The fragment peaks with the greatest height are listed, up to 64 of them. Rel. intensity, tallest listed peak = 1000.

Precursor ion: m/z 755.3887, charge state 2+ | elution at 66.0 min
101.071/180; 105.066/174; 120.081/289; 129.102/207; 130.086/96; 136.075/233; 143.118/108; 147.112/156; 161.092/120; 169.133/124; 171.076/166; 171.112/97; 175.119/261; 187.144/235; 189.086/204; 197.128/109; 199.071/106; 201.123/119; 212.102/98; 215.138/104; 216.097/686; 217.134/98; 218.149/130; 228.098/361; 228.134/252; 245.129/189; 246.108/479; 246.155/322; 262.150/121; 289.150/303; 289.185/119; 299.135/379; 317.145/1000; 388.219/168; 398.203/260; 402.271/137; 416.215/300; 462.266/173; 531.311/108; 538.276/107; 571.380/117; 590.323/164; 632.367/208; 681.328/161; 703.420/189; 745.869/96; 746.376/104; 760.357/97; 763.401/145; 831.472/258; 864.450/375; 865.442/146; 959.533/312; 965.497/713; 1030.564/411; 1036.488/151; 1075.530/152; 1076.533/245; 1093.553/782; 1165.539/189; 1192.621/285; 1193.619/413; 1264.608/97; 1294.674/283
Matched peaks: 101.071 (Imm-Q), 136.075 (Imm-Y), 175.119 (y(1)+), 199.071 (b(2)-NH3+), 216.097 (b(2)+), 262.150 (y(2)+), 289.150 (a(3)+), 299.135 (b(3)-H2O+), 317.145 (b(3)+), 462.266 (y(4)+), 590.323 (y(5)+), 746.376 (precursor-H2O++), 831.472 (y(7)+), 959.533 (y(8)+), 1030.564 (y(9)+), 1193.619 (y(10)+), 1294.674 (y(11)+)
Putative IDs:
  SQTYAQQLQSLSR, 0.99
Elemental formula: C63H104N20O23 | Monoisotopic mass: 1508.7583 Da | Mass error: +3.0 ppm | Share of listed intensity explained: 36% | Cleavages seen: 9 of 12 | Precursor neutral mass: 1508.763 Da | Order not fixed by the main ion series: S1-Q2, Q7-L8, S10-L11
Apparently also in the isolation window: TSGAVQTTMTELAAK (2+), giving 147.112 (y(1)+), 189.086 (b(2)+), 218.149 (y(2)+), 246.108 (b(3)+), 289.185 (y(3)+), 402.271 (y(4)+), 416.215 (b(5)+), 531.311 (y(5)+), 763.401 (y(7)+), 864.450 (y(8)+), 965.497 (y(9)+), 1093.553 (y(10)+), 1192.621 (y(11)+)

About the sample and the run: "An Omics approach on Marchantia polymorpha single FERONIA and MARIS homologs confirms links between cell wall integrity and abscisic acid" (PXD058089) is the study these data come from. organism=Marchantia polymorpha. Recorded for this sample: run type: fraction series; material: thallus with rhizoids; pooled conditions: Tak-1, Tak-2, Mpfer-1, Mpmri-1; extract: strong cation exchange fractionation; fraction: SCX fraction 6. enzyme=trypsin. The spectra come from Q Exactive Plus, and fragmentation was by HCD.